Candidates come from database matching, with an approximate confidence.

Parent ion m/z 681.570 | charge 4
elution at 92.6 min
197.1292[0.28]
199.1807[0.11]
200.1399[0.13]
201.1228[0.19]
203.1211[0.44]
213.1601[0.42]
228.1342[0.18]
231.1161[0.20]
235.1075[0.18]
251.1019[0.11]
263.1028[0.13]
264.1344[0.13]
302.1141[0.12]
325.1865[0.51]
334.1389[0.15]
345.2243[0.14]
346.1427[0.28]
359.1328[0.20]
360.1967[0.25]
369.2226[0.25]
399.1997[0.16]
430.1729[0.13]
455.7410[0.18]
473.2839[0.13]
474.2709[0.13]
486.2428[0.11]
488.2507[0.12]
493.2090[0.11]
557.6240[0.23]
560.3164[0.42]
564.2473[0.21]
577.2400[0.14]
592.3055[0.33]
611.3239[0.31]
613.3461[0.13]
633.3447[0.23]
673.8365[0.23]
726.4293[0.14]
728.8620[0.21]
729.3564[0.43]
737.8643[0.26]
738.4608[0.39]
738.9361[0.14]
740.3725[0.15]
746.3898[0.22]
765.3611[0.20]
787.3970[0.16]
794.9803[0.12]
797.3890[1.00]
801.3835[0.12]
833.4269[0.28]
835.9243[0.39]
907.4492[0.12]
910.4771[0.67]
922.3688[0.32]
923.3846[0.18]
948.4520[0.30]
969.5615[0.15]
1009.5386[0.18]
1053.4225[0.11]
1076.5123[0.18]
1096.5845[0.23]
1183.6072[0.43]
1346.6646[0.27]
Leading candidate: MVDFAGWDMPVQYSSVIGEHEAVR, probability 0.99
Chemical formula: C121H179N31O37S2; Theoretical neutral mass: 2722.2520 Da; Backbone bonds with an ion: 18 of 23; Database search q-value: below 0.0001; Protein's organism: Myxococcus xanthus; Order taken from the database: M1-V2, G6-D8, A22-R24
Fragment annotation: [(797.3890, "y7"), (910.4771, "y8"), (325.1865, "int(PVQ)"), (203.1211, "a2"), (729.3564, "y13-NH3^2+"), (1183.6072, "y11"), (213.1601, "int(VI)"), (835.9243, "y15^2+"), (592.3055, "y11^2+"), (922.3688, "b8"), (611.3239, "y5"), (346.1427, "b3"), (197.1292, "int(PV)"), (1346.6646, "y12"), (737.8643, "y13^2+"), (1096.5845, "y10"), (673.8365, "y12^2+"), (557.6240, "y15^3+"), (564.2473, "b5"), (728.8620, "y13-H2O^2+"), (359.1328, "int(GWD)"), (231.1161, "b2"), (455.7410, "y8^2+"), (235.1075, "int(DF-CO)"), (228.1342, "int(VQ)"), (1009.5386, "y9"), (787.3970, "y14^2+"), (399.1997, "y7^2+"), (334.1389, "int(DFA)"), (740.3725, "y6"), (345.2243, "y3"), (263.1028, "int(DF)"), (200.1399, "int(VQ-CO)"), (430.1729, "int(AGWD)"), (474.2709, "y4"), (302.1141, "int(WD)"), (488.2507, "int(PVQY)"), (251.1019, "int(YS)"), (1053.4225, "b9"), (493.2090, "b4")]

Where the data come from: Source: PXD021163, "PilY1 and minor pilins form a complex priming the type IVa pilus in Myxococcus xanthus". This sample is of Myxococcus xanthus DK 1622 origin. Sample conditions: strain: DK1622 derivative. Protease for the digest: trypsin. Note that the instrument was Q Exactive.